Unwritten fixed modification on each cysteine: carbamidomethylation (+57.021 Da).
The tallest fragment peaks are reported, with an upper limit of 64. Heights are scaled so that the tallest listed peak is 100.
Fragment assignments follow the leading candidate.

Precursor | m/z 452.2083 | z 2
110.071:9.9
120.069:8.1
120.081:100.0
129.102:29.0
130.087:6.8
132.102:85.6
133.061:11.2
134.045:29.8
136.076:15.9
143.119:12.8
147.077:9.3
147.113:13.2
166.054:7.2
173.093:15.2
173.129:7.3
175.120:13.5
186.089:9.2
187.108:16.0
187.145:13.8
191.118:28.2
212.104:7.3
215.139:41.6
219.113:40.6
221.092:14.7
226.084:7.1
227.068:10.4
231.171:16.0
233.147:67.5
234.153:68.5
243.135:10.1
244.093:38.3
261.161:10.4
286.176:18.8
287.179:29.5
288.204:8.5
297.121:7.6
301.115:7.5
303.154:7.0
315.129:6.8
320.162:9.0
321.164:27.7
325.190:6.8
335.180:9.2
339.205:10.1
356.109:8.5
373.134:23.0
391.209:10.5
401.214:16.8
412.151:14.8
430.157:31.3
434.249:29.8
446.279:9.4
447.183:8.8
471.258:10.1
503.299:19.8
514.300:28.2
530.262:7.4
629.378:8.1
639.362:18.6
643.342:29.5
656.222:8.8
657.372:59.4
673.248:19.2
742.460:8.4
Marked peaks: 132.102 [y1 +L] | 231.171 [y2 +V] | 244.093 [b2 +DQ] | 373.134 [b3 +E] | 430.157 [b4 +G] | 673.248 [b6 +QD] | 226.084 [b2-H2O] | 227.068 [b2-NH3] | 356.109 [b3-NH3] | 412.151 [b4-H2O] | 656.222 [b6-NH3] | 297.121 [int(QEG-H2O)] | 301.115 [int(GQD)] | 315.129 [int(QEG)]
Top hit: DQEGQDVL, 99%
Modified residues: none; Molecular formula: C36H58N10O17; Theoretical neutral mass: 902.3981 Da; Matched intensity: 22%; Cleavages seen: 5 of 7; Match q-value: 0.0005; Protein match: ATP synthase subunit beta (atp5f1b, A8WGC6); Species: Danio rerio; Precursor neutral mass: 902.402 Da; Specificity: one end was not made by the enzyme

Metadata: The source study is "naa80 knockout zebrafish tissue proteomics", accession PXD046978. The biological material was derived from Danio rerio. Recorded for this sample: material: gut; genotype: wild type. Proteins were digested with trypsin. Acquisition details: instrument Orbitrap Exploris 480, fragmentation HCD.